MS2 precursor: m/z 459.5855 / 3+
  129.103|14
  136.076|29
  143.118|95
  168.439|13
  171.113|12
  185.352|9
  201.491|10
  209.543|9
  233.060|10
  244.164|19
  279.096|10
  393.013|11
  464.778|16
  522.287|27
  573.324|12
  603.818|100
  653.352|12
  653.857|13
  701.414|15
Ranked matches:
1) AVYDNLKLDTPK (confidence 99%)
Modified residues: none
Molecular formula: C62H101N15O20
Monoisotopic mass: 1375.7347 Da
Bonds covered: 7 of 11
Protein match: Pyruvate:ferredoxin oxidoreductase (nifJ, A0A4P9C5U9)
Position in protein: 376-387
Organism: Eubacterium maltosivorans
Observed mass: 1375.735 Da
Stretches of unproven order: N5-L6, L8-T10, P11-K12
Matched peaks: y(1)-H2O 129.103, immonium Y 136.076, a(2) 143.118, b(2) 171.113, y(2) 244.164, internal YD 279.096, y(8)++ 464.778, y(9)++ 522.287, y(5) 573.324, y(10)++ 603.818, y(11)++ 653.352, y(11)++ 13C 653.857, y(6) 701.414

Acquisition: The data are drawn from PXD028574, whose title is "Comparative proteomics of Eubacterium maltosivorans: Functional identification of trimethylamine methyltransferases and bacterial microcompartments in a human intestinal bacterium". The sample material stems from Eubacterium maltosivorans. Experimental condition: material: cells; medium: basal medium with 2.5 g/L peptone and 2.5 g/L yeast extract; treatment: betaine; dose: 20 mM; time: late exponential phase. Proteins were digested with trypsin. Which instrument and fragmentation? Orbitrap Exploris 480 and HCD.